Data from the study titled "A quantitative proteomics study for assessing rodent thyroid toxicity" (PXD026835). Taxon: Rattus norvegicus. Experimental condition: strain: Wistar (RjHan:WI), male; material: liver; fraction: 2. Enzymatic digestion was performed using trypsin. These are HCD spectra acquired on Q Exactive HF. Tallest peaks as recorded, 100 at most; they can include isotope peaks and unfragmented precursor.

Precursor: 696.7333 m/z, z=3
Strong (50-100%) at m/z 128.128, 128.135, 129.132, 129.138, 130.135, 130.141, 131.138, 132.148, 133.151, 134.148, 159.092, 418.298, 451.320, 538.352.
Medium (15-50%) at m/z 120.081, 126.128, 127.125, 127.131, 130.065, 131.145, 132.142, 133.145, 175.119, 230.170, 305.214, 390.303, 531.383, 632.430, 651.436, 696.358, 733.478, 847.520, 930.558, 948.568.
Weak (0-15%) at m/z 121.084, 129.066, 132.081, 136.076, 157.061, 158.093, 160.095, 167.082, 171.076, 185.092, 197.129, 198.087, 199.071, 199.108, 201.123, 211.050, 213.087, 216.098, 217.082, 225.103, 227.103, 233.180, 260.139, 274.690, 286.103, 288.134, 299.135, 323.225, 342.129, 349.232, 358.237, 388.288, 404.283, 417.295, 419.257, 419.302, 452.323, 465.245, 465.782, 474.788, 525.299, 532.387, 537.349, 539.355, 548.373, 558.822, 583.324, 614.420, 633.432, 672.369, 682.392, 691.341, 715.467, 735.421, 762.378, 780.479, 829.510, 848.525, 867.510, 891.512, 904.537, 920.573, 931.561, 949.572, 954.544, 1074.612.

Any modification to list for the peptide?
Yes, list a TMTpro tag on the N-terminus and a TMTpro tag on K13.

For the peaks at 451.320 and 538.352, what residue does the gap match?
The peaks are 87.032 apart, matching serine (S) with residue mass 87.032.

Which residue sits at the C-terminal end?
Lysine [K].

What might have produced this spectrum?
(tmtpro)-ILTTNTWSSELSK(tmtpro)
Match confidence: 99%

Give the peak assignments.
126.128 reporter; 127.125 reporter; 127.131 reporter; 128.128 reporter; 128.135 reporter; 129.132 reporter; 129.138 reporter; 130.135 reporter; 130.141 reporter; 131.138 reporter; 131.145 reporter; 132.142 reporter; 132.148 reporter; 133.145 reporter; 133.151 reporter; 134.148 reporter; 159.092 immonium W; 160.095 immonium W isotope; 198.087 int TN-H2O; 199.071 int SE-H2O; 201.123 int LS; 216.098 int TN; 217.082 int SE; 260.139 int TW-CO; 288.134 int TW; 305.214 tag ion; 390.303 a1+; 418.298 b1+; 419.302 b1+ isotope; 451.320 y1+; 452.323 y1+ isotope; 531.383 b2+; 532.387 b2+ isotope; 538.352 y2+; 539.355 y2+ isotope; 614.420 b3-H2O+; 632.430 b3+; 633.432 b3+ isotope; 651.436 y3+; 715.467 b4-H2O+; 733.478 b4+; 780.479 y4+; 829.510 b5-H2O+; 847.520 b5+; 848.525 b5+ isotope; 867.510 y5+; 920.573 a6+; 930.558 b6-H2O+; 931.561 b6-H2O+ isotope; 948.568 b6+; 949.572 b6+ isotope; 954.544 y6+